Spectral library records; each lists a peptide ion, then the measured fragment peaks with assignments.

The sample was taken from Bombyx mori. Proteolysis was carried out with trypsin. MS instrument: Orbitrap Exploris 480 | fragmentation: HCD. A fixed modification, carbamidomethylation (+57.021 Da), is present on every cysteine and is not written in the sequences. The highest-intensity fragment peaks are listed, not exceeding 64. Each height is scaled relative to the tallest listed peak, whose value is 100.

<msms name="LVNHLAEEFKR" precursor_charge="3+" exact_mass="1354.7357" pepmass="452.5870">
<mz_array>147.1130 159.1130 166.0615 169.1336 173.1286 175.1192 179.0942 185.1650 187.1079 207.0876 213.1599 223.1557 224.1144 225.6451 235.0828 251.1503 252.1094 281.1611 286.1874 303.2140 333.1688 334.1516 345.6844 348.1663 351.1783 365.1941 436.2642 446.7476 447.2415 450.2832 464.2630 515.2783 516.2916 517.2797 520.2714 531.3248 535.2989 546.2691 554.7800 555.2764 561.3113 563.7876 572.2997 577.3491 579.3260 580.3419 604.3160 613.3217 621.8329 646.3558 648.3862 690.3602 703.4034 708.3691 717.3899 761.3964 762.3831 779.4059 789.3928 874.4872 875.4662 892.4904 902.4718 1029.5474</mz_array>
<intensity_array>9 30 6 6 18 50 4 80 8 5 15 15 11 16 37 18 63 11 4 14 5 9 5 7 22 19 7 5 5 24 12 30 5 5 5 8 4 10 4 10 4 16 21 5 28 8 4 9 11 4 5 5 7 31 19 7 7 100 4 4 5 70 4 7</intensity_array>
<assignment>"" "" "" "" "" "y1+" "" "a2+" "" "" "b2+" "internal HL-CO" "internal NH-CO" "y3++" "" "internal HL" "internal NH" "y4-H2O++" "y2-NH3+" "y2+" "" "" "y5-H2O++" "" "internal VNH" "internal NHL" "a4+" "y7++" "" "y3+" "b4+" "y8++" "" "" "" "" "" "" "" "" "y4-H2O+" "y9-NH3++" "y9++" "b5+" "y4+" "" "" "y10-NH3++" "y10++" "" "b6+" "y5-H2O+" "" "y5+" "" "y6-H2O+" "y6-NH3+" "y6+" "" "y7-H2O+" "y7-NH3+" "y7+" "" "y8+"</assignment>
</msms>
Estimated probability: 99%

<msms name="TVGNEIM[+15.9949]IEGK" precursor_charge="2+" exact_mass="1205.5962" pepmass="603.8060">
<mz_array>128.1071 129.1023 130.0860 136.0758 147.1129 155.1183 157.0972 172.0718 173.1286 175.1193 185.1656 186.1237 201.1235 204.1345 215.1405 240.1345 244.0951 258.1451 261.1266 284.0887 301.1141 315.1675 327.1673 333.1773 369.1779 372.1533 390.1676 414.1987 446.2616 480.2108 497.2356 529.2983 544.2061 561.2327 593.2967 610.3193 642.3820 657.2858 674.3215 706.3820 739.3608 771.4326 803.3661 835.4244 885.4622 925.4644 942.4903 949.4656 988.4839 989.4698 1006.4885</mz_array>
<intensity_array>4 6 1 2 3 1 1 3 100 1 2 1 18 8 1 1 1 3 3 1 4 4 1 6 2 2 2 2 6 1 1 4 1 3 9 1 3 1 1 6 1 2 1 3 2 2 20 3 1 2 22</intensity_array>
<assignment>"" "y1-H2O+" "y1-NH3+" "" "y1+" "" "internal VG" "internal GN" "a2+" "" "" "y2-H2O+" "b2+" "y2+" "" "b3-H2O+" "internal NE" "b3+" "internal IM[+15.9949]" "" "internal GNE" "y3-H2O+" "" "y3+" "" "" "internal EIM[+15.9949]" "internal GNEI" "y4+" "" "" "y5-CH4SO+" "" "" "y5+" "" "y6-CH4SO+" "" "" "y6+" "" "" "" "y7+" "" "" "y9-CH4SO+" "y8+" "y9-H2O+" "y9-NH3+" "y9+"</assignment>
</msms>
Estimated probability: 99%

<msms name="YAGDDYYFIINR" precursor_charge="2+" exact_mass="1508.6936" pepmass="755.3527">
<mz_array>158.0930 159.0914 162.0916 171.1134 173.0562 175.1192 183.1492 201.1243 207.1131 216.0984 233.0933 233.1651 234.1217 235.1079 244.0934 247.1095 251.1021 261.1591 262.1190 272.1357 279.0996 283.1433 288.0832 289.1623 292.1295 299.1396 311.1363 325.1548 327.1331 353.1479 359.1196 375.2040 385.2200 402.2469 406.1277 407.1575 423.1514 424.2265 442.1595 451.1472 474.2048 476.1794 477.1643 494.1891 504.1728 515.3315 522.1827 640.2269 657.2526 662.4000 685.2483 737.3588 825.4633 827.4842 974.5259 988.5280 1103.5542 1137.5948 1218.5826 1226.5876 1258.5798 1259.6001 1275.6035 1346.6412</mz_array>
<intensity_array>3 3 3 3 3 22 2 3 100 3 6 3 3 44 5 3 4 4 3 9 4 4 9 19 8 4 5 3 5 3 11 2 4 26 2 8 4 3 5 3 3 6 5 5 6 22 7 4 4 51 3 2 55 6 3 36 26 3 11 3 4 3 64 21</intensity_array>
<assignment>"y1-NH3+" "" "" "" "internal GD" "y1+" "" "" "a2+" "" "" "internal FI-CO" "" "b2+" "internal AGD" "" "internal DY-CO" "internal FI" "" "y2-NH3+" "internal DY" "" "internal GDD" "y2+" "b3+" "internal YY-CO" "" "" "internal YY" "" "internal AGDD" "" "y3-NH3+" "y3+" "" "b4+" "" "internal YFI" "internal DYY" "internal GDDY" "internal YYF" "" "" "a5+" "b5-H2O+" "y4+" "b5+" "" "a6+" "y5+" "b6+" "" "y6+" "" "" "y7+" "y8+" "" "y9+" "" "y10-NH3+" "" "y10+" "y11+"</assignment>
</msms>
Estimated probability: 99%

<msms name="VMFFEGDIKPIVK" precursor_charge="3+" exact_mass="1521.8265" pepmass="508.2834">
<mz_array>155.1180 159.0918 171.0770 173.1287 175.1192 182.0450 183.1493 199.0711 199.1807 201.1236 203.1215 206.0994 211.1445 227.1757 231.1166 246.1815 249.1238 251.1218 263.0696 267.1494 277.1189 279.1165 295.1441 302.0990 305.1615 306.1272 310.2131 314.2066 322.1877 350.1026 402.2474 426.1829 435.2742 438.3071 444.1871 449.1641 452.2482 456.3186 464.2722 490.7926 499.7997 550.2999 566.3128 567.3167 573.3337 574.3289 584.4135 588.3265 589.3297 645.3631 647.3611 697.5015 701.4088 702.4116 752.3946 753.3958 792.4240 814.4941 815.5001 852.4940 869.5494 980.5830 998.5878 1145.6525</mz_array>
<intensity_array>100 16 9 37 21 29 7 9 21 29 76 6 8 5 17 15 15 25 15 59 11 12 18 5 5 5 8 5 11 9 6 4 13 9 5 7 6 52 9 5 5 4 11 12 8 5 12 13 15 6 11 11 7 12 12 33 16 11 22 4 28 5 26 10</intensity_array>
<assignment>"" "" "" "" "" "" "" "" "" "" "a2+" "" "" "" "b2+" "y2+" "" "" "" "" "" "" "" "internal EGD" "" "" "internal PIV" "" "" "" "" "internal MFF" "y8++" "y4-H2O+" "" "internal FEGD" "" "y4+" "" "y9-H2O++" "y9++" "" "" "" "y10++" "" "y5+" "" "" "" "" "y6+" "" "" "" "" "" "" "" "" "y8+" "y9-H2O+" "y9+" "y10+"</assignment>
</msms>
Estimated probability: 99%

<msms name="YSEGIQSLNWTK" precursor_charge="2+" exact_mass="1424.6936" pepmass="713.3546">
<mz_array>159.0923 169.0610 174.0589 175.1192 178.0864 187.0720 189.0869 199.0717 199.1810 216.0667 216.0966 217.0815 223.1081 227.1757 228.1352 230.1507 233.0925 242.1503 248.1611 249.1599 251.1030 254.1506 274.1032 282.1469 299.1711 301.1304 301.1884 301.2288 315.1676 329.2239 359.1924 362.1349 369.1782 387.1866 400.2616 419.1556 426.1996 434.2416 437.1674 522.2576 531.2593 548.2848 569.3328 612.2822 661.3730 695.3787 748.4006 753.3930 792.4301 858.4528 859.4360 865.4072 866.4785 876.4604 900.3835 962.4599 989.5433 995.5162 1046.5680 1063.4556 1157.6183 1175.6056 1176.5912 1262.6410</mz_array>
<intensity_array>22 11 10 23 26 14 14 17 46 12 10 17 100 22 10 11 51 9 43 14 66 14 55 8 11 11 9 21 10 11 16 24 10 11 9 12 10 34 27 24 13 54 21 12 26 13 82 10 17 18 57 13 11 80 12 30 20 10 60 20 10 28 21 24</intensity_array>
<assignment>"imm. W" "internal EG-H2O" "" "" "" "internal EG" "internal SE-CO" "internal SE-H2O" "" "" "internal QS" "internal SE" "a2+" "" "internal LN" "y2-H2O+" "b2-H2O+" "internal IQ" "y2+" "" "b2+" "" "internal SEG" "" "internal GIQ" "internal NW" "" "" "internal SLN" "" "" "b3-H2O+" "" "internal SEGI" "" "b4-H2O+" "" "y3+" "b4+" "" "y4-NH3+" "y4+" "" "" "y5+" "" "y6+" "" "" "y7-H2O+" "y7-NH3+" "" "" "y7+" "" "" "y8+" "" "y9+" "" "" "y10+" "" "y11+"</assignment>
</msms>
Estimated probability: 99%